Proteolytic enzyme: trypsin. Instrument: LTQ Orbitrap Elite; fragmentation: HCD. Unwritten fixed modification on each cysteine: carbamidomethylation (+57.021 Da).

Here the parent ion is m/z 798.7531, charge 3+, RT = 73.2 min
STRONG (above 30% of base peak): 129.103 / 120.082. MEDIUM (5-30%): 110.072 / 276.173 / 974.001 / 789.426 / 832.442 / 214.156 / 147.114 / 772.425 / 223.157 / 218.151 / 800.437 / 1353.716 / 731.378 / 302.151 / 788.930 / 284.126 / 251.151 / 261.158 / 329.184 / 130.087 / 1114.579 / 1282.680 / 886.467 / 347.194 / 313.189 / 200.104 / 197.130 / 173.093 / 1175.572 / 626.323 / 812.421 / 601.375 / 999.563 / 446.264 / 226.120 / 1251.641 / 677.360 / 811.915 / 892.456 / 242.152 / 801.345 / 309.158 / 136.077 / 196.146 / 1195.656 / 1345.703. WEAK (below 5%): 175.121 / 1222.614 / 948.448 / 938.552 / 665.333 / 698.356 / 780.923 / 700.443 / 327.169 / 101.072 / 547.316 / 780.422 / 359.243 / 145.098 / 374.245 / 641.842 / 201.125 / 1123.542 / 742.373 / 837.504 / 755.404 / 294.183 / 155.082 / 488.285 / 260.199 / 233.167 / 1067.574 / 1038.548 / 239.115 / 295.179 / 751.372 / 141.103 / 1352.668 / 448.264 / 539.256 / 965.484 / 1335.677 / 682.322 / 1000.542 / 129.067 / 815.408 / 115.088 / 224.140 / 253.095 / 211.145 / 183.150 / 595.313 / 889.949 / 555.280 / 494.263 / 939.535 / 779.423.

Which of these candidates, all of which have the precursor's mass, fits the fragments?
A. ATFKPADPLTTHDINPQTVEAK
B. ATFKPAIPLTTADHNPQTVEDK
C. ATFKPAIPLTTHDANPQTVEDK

A, which is ATFKPADPLTTHDINPQTVEAK. The counts of b and y ions that match are 19 for A, 5 for B and 5 for C.

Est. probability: 99%
Labelled peaks: 147.114 -> y1 +K; 218.151 -> y2 +A; 347.194 -> y3 +E; 446.264 -> y4 +V; 547.316 -> y5 +T; 772.425 -> y7 +PQ; 886.467 -> y8 +N; 999.563 -> y9 +I; 1114.579 -> y10 +D; 1251.641 -> y11 +H; 626.323 -> y11^2+; 832.442 -> y15^2+; 889.949 -> y16^2+ +D; 974.001 -> y18^2+ +PA; 173.093 -> b2 +AT; 448.264 -> b4 +FK; 731.378 -> b7 +PAD; 698.356 -> b13^2+; 811.915 -> b15^2+ +IN; 129.103 -> y1-H2O; 130.087 -> y1-NH3; 201.125 -> y2-NH3; 329.184 -> y3-H2O; 755.404 -> y7-NH3; 1335.677 -> y12-NH3; 965.484 -> y18-NH3^2+; 155.082 -> b2-H2O; 302.151 -> b3-H2O; 145.098 -> a2; 284.126 -> internal PAD; 309.158 -> internal PQT-H2O; 327.169 -> internal PQT; 494.263 -> internal PADPL; 555.280 -> internal PQTVE; 595.313 -> internal PADPLT; 665.333 -> internal PLTTHD; 101.072 -> imm. Q; 110.072 -> imm. H; 120.082 -> imm. F; 812.421 -> b15^2+ isotope